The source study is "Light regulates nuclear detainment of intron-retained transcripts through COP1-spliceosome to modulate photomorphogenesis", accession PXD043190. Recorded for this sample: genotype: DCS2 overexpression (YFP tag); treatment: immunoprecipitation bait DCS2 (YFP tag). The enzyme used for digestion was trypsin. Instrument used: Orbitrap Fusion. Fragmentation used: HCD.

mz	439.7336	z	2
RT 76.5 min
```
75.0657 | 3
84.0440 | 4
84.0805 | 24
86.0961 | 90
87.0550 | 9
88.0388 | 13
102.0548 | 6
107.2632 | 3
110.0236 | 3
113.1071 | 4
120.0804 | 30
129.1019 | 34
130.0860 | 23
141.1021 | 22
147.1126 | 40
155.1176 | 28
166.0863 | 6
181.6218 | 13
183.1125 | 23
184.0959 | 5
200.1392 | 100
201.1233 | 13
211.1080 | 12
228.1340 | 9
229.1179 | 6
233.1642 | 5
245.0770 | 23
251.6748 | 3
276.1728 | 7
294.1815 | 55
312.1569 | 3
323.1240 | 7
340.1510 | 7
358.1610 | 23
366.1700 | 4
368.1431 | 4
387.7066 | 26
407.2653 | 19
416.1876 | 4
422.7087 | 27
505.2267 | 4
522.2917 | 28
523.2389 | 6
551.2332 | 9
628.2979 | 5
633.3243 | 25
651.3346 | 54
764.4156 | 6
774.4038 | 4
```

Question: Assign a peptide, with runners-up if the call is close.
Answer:
* NIEDLFK: 0.99

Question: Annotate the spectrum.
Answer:
mz,ion
84.0440,Imm-E-18
84.0805,Imm-K-17
86.0961,Imm-L/I
87.0550,a1
88.0388,Imm-D
102.0548,Imm-E
120.0804,Imm-F
129.1019,y1-18
130.0860,y1-17
147.1126,y1
200.1392,a2
201.1233,internal DL-28
211.1080,b2-17
228.1340,b2
229.1179,internal DL
245.0770,internal ED
276.1728,y2-18
294.1815,y2
340.1510,b3-17
358.1610,internal IED
407.2653,y3
505.2267,internal EDLF
522.2917,y4
633.3243,y5-18
651.3346,y5
764.4156,y6

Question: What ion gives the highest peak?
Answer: m/z 200.1392 is labelled a2, which refers to the first 2 residues (NI), charge 1+, minus CO.

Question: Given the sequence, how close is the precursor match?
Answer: A theoretical m/z of 439.7345 puts the error at -2.1 ppm.